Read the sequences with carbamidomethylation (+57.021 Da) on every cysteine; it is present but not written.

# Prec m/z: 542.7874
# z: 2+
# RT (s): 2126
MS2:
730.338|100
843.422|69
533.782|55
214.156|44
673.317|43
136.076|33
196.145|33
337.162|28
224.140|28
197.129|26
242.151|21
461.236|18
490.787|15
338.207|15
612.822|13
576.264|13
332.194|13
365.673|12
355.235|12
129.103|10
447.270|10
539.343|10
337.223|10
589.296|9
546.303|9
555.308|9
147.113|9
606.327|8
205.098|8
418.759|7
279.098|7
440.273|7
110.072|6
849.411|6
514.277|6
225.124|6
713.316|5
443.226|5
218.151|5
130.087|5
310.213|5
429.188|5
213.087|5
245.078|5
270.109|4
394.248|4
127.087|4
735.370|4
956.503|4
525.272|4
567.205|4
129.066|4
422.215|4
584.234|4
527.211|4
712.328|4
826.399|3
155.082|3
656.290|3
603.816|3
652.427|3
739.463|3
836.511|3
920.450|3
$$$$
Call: QLLGPDENAK (prob. 0.99)
Modified residues: none
Explained intensity: 71%
Cleavages seen: 9 of 9
Taxon: Homo sapiens
Neutral mass: 1083.560 Da
Peak labels: 127.087 is internal GP-CO | 129.103 is y1-H2O | 130.087 is y1-NH3 | 147.113 is y1 | 155.082 is internal GP | 213.087 is internal PD | 214.156 is a2 | 218.151 is y2 | 224.140 is b2-H2O | 225.124 is b2-NH3 | 242.151 is b2 | 245.078 is internal DE | 270.109 is internal GPD | 332.194 is y3 | 337.162 is y6²⁺ | 337.223 is b3-H2O | 338.207 is b3-NH3 | 355.235 is b3 | 365.673 is y7²⁺ | 394.248 is b4-H2O | 422.215 is y8²⁺ | 443.226 is y4-H2O | 461.236 is y4 | 527.211 is internal PDENA | 533.782 is prec-H2O²⁺ | 576.264 is y5 | 606.327 is b6-H2O | 656.290 is y6-NH3 | 673.317 is y6 | 712.328 is y7-H2O | 713.316 is y7-NH3 | 730.338 is y7 | 735.370 is b7-H2O | 826.399 is y8-NH3 | 843.422 is y8 | 849.411 is b8-H2O | 920.450 is b9-H2O | 956.503 is y9

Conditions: The sample derives from Homo sapiens. Fragmentation was done with HCD.